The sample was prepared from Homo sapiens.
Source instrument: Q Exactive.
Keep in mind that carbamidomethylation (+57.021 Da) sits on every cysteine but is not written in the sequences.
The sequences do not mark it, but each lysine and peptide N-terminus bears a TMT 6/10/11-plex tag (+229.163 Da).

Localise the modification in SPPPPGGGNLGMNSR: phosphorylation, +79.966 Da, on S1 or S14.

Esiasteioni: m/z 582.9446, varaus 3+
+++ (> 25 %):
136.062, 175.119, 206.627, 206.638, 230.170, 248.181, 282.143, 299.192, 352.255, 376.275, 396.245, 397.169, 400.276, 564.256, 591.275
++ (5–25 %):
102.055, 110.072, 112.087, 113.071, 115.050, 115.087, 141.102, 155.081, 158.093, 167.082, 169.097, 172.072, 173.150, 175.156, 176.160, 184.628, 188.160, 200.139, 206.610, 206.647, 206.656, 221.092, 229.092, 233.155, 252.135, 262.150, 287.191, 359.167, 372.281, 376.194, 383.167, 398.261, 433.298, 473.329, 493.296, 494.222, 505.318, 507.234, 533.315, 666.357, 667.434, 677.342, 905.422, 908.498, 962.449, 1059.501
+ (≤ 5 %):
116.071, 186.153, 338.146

The modification is located at S1, i.e. S(ph)PPPPGGGNLGMNSR. b1 at 397.169, y5 at 564.256 and b3 at 591.275 can be matched with the modification on S1, but not with it on S14.

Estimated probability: 99%
Peak assignments: 564.256 [y5], 230.170 [whole tag], 591.275 [b3], 175.119 [y1], 396.245 [b2-H3PO4], 397.169 [b1], 494.222 [b2], 493.296 [b3-H3PO4], 1059.501 [y11], 677.342 [y6], 507.234 [y4], 962.449 [y10], 158.093 [y1-NH3], 112.087 [imm. R-NH3], 376.194 [y3], 359.167 [y3-NH3], 383.167 [PGGGN internal], 252.135 [PPG internal], 172.072 [GGG internal], 262.150 [y2], 905.422 [y9], 229.092 [GGN internal]